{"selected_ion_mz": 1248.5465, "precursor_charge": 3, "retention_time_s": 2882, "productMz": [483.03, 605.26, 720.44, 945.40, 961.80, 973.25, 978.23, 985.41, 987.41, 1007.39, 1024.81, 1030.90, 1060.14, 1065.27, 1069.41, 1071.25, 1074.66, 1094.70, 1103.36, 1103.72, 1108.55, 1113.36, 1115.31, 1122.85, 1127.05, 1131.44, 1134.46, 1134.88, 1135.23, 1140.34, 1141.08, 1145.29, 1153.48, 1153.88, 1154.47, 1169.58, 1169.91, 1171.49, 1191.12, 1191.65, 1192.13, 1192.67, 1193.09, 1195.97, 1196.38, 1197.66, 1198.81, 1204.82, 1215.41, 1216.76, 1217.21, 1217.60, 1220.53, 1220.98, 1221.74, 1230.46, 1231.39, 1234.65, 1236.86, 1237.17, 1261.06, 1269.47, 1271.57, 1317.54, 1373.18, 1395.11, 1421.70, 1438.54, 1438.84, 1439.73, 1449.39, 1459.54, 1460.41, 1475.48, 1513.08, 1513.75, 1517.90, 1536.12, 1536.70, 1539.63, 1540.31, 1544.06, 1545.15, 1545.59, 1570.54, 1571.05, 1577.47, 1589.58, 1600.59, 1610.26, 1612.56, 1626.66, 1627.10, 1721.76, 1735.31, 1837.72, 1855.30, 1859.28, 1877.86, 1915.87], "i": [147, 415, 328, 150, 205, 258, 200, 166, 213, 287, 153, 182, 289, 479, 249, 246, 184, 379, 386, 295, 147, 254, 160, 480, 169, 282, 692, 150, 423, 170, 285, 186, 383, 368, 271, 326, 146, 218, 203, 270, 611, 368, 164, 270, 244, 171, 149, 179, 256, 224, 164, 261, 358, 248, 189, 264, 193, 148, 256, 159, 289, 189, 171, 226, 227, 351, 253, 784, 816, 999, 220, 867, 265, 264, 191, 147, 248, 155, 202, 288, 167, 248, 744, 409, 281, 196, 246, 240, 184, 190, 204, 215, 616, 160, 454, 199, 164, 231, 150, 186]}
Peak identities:
1459.54: y(27)²⁺
1438.84: y(13)
1545.15: y(29)²⁺
1627.10: y(30)²⁺
605.26: y(5)
1103.36: b(20)²⁺
1153.48: b(21)²⁺
1395.11: y(26)²⁺
720.44: y(6)
1169.58: y(10)
1539.63: y(14)
1570.54: b(29)²⁺
1421.70: y(13)-NH3
1837.72: b(17)
1513.08: b(28)²⁺
1269.47: y(24)²⁺
1197.66: y(22)²⁺
Proposed peptide: NTEFYGDEHLGSTTNGNMVHTPATGNYDDSLETR
Confidence in the match: fairly confident
Not ruled out: none found
Calculated monoisotopic mass: 3742.6078 Da | Precursor error: +2.6 ppm | Share of listed intensity explained: 24% | Bonds covered: 12 of 33 | Neutral mass: 3742.618 Da | Residues the ladder does not order: N1-F4, G6-D7, H9-L10, G11-S12, T13-N17, M18-H20, P22-T24, G25-D28, S30-R34

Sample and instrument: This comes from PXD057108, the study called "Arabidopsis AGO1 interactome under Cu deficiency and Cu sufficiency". Sample organism: Arabidopsis thaliana. The sample: strain: Col-0; material: seedlings; time: 12 days growth; extract: Strep-Tactin affinity purification of TST-AGO1 complexes. The digesting enzyme was trypsin. Note that the data were acquired on Orbitrap Fusion with CID fragmentation. Fragment tolerance: 0.5 m/z.